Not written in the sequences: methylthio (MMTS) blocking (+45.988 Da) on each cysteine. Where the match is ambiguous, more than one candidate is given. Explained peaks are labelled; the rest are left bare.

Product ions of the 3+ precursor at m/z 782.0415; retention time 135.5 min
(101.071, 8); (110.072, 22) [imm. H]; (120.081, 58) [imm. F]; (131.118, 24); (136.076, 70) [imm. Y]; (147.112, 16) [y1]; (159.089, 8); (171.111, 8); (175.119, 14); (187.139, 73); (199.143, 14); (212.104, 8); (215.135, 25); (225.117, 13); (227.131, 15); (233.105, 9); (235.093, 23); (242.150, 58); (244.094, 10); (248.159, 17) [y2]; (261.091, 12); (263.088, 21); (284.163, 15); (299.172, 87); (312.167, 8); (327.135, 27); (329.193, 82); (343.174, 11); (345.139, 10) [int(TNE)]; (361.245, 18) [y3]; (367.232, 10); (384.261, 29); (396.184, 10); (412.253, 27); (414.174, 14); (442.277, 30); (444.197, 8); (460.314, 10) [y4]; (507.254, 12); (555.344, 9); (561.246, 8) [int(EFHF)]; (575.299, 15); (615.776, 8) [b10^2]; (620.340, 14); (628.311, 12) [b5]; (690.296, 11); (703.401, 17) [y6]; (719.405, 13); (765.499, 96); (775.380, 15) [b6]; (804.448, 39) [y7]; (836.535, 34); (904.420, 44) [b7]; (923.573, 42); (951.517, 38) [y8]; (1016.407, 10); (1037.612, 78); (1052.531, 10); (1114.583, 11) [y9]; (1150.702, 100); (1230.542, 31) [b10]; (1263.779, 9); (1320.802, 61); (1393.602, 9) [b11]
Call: TLEFHFEPNDYFTNEVLTK
ID confidence: 0.99
Formula: C109H154N24O34
Calculated mass: 2343.1059 Da
Explained intensity: 27%
Bond coverage: 11 of 18
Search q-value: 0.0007
From protein: Nucleosome assembly protein 1 like 1 (NAP1L1, E1BZS2)
Protein positions: 214-232
Taxon: Gallus gallus
Measured neutral mass: 2343.103 Da
Order taken from the database: T1-H5, P8-D10, N14-E15

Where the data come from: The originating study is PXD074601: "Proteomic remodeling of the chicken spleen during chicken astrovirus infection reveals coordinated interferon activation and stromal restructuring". The sample was obtained from Gallus gallus. Sample conditions: strain: specific-pathogen-free White Leghorn; material: spleen; time: 4 days post-infection. Cleaved with trypsin. The spectra were recorded on Q Exactive.